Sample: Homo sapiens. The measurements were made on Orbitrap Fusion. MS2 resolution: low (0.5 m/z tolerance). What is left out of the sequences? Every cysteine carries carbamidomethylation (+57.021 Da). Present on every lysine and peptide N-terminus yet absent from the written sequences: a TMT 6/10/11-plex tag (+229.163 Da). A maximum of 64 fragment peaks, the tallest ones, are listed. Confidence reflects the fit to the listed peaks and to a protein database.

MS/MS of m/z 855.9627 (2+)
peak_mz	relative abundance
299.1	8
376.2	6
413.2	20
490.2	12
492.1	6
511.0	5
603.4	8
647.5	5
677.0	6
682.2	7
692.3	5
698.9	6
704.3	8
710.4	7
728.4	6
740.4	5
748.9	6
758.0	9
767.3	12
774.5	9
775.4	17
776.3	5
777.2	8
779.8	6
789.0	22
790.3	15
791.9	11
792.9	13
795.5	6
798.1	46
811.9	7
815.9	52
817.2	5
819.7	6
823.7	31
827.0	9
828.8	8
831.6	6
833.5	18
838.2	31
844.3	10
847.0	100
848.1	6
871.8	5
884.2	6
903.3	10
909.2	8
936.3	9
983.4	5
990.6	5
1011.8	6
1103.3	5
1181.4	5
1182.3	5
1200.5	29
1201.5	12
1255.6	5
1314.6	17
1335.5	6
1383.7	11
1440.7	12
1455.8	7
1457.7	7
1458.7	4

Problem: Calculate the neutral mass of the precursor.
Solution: It is 1709.911 Da, since (m/z − 1.00728) × 2 gives that value.

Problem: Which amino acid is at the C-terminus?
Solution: K, that is, lysine.

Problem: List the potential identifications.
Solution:
1. S[Phospho]NPSIQATLNK | 0.99

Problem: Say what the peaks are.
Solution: parent-H2O++ = 847.0 | b6-H3PO4 = 838.2 | y9 = 1200.5 | b2-H3PO4 = 413.2 | y5 = 775.4 | y10 = 1314.6 | b5-H2O = 790.3 | y2 = 490.2 | y9 iso1 = 1201.5 | y6 = 903.3 | b6 = 936.3 | y4 = 704.3 | y3 = 603.4 | b5-H3PO4 = 710.4 | b4-H2O = 677.0 | b10 = 1335.5 | y1 = 376.2 | y5 iso1 = 776.3 | b2 = 511.0

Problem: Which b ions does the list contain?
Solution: b2, b6 and b10.